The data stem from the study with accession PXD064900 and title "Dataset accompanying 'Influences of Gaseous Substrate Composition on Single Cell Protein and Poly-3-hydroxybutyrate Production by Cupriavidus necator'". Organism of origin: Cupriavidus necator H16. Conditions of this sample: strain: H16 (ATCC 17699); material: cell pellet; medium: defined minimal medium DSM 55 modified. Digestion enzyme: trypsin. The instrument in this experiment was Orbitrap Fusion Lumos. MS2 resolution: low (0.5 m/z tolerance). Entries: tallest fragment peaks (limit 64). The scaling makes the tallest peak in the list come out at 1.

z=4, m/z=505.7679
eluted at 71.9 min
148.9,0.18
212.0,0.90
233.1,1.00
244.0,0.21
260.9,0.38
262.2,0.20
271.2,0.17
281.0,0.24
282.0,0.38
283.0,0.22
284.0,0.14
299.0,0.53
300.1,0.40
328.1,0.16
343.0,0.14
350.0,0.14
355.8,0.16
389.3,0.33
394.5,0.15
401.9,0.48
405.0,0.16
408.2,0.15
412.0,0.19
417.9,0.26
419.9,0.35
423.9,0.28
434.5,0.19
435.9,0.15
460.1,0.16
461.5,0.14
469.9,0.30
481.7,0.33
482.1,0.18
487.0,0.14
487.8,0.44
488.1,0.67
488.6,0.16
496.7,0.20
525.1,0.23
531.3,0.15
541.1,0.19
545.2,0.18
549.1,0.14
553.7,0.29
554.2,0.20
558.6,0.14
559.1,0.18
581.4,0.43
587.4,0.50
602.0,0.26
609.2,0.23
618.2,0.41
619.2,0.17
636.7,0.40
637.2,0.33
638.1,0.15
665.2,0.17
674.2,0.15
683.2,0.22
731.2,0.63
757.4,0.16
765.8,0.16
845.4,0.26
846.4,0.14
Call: IFPNSPEENFTQKVNKK
Probability correct: 0.99
Modified residues: none
Theoretical neutral mass: 2019.0425 Da
Precursor mass error: -0.0 ppm
Intensity explained: 30%
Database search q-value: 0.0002
Observed mass: 2019.042 Da
Residues whose order the peaks leave open: I1-F2, P3-S5, P6-E7, T11-K13, N15-K17
Peak annotations: a2+ (233.1) | b2+ (260.9) | y3+ (389.3) | y4+ (488.1) | y8++ (496.7) | b5-H2O+ (541.1) | y9++ (553.7) | b5+ (559.1) | y15+++ (587.4) | y10++ (618.2) | y12++ (731.2) | y7+ (845.4) | y7+ isotope (846.4)